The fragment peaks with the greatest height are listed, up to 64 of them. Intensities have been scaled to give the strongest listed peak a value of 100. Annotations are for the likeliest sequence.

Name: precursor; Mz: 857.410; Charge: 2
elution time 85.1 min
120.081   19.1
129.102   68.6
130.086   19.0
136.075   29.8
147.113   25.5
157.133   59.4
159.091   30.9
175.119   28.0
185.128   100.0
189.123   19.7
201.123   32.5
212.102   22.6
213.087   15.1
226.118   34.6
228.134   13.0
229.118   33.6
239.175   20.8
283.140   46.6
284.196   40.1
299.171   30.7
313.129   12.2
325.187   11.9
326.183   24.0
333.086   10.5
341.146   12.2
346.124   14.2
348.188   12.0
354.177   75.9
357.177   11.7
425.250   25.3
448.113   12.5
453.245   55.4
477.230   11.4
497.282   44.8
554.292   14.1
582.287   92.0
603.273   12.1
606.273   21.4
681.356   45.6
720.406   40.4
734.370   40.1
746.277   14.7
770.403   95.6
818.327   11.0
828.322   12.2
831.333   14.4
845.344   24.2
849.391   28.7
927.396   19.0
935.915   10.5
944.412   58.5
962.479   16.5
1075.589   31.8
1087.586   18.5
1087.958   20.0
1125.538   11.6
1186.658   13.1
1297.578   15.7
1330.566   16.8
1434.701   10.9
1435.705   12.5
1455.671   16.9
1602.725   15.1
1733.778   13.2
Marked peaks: 189.123 -> y2 +VA, 770.403 -> y9, 299.171 -> b3 +NAI, 746.277 -> b7, 845.344 -> b8 +V, 944.412 -> b9 +V, 1297.578 -> b14, 828.322 -> b8-NH3
Suggested sequence: NAIDDGC[Carbamidomethyl]VVPGAGAVEVA (confidence 0.90)
PTMs: carbamidomethylation on C7
Calculated mass: 1712.8039 Da
Share of listed intensity explained: 15%
Backbone bonds with an ion: 6 of 17
Neutral mass: 1712.805 Da

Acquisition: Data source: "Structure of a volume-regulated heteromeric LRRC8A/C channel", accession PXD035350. The study's record names Homo sapiens and Mus musculus. The protein sample was treated with trypsin for digestion. Mass spectrometer: Orbitrap Exploris 480.